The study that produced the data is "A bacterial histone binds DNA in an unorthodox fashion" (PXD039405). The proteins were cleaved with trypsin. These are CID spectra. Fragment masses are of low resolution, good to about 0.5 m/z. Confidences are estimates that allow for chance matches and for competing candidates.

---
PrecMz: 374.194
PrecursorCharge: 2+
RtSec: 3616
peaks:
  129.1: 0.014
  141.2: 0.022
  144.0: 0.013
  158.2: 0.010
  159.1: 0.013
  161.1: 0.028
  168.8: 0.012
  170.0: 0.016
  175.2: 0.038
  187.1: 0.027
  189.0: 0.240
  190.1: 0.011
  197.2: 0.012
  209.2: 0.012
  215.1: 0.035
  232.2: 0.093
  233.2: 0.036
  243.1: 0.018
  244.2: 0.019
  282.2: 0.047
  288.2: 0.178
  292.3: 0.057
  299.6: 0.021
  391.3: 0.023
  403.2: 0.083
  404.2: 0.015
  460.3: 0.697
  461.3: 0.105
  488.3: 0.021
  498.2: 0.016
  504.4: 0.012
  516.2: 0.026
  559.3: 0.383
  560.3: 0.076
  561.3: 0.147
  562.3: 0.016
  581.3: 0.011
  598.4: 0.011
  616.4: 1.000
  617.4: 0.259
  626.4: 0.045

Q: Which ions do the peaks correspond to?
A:
175.2	y1 +R
232.2	y2 +G
460.3	y4 +DL
559.3	y5 +V
616.4	y6 +G
189.0	b2 +MG
288.2	b3 +V
403.2	b4 +D
516.2	b5 +L
215.1	y2-NH3
161.1	a2
488.3	a5
404.2	b4 isotope
461.3	y4 isotope
560.3	y5 isotope
617.4	y6 isotope

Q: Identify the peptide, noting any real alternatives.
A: MGVDLGR
Assignment confidence: high, 99%
Other candidates: nothing close

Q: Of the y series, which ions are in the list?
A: y1, y2, y4, y5 and y6.

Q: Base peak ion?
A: m/z 616.4 is identified as y6, representing the last 6 residues (GVDLGR), charge 1+.

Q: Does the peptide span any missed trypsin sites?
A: Zero missed sites.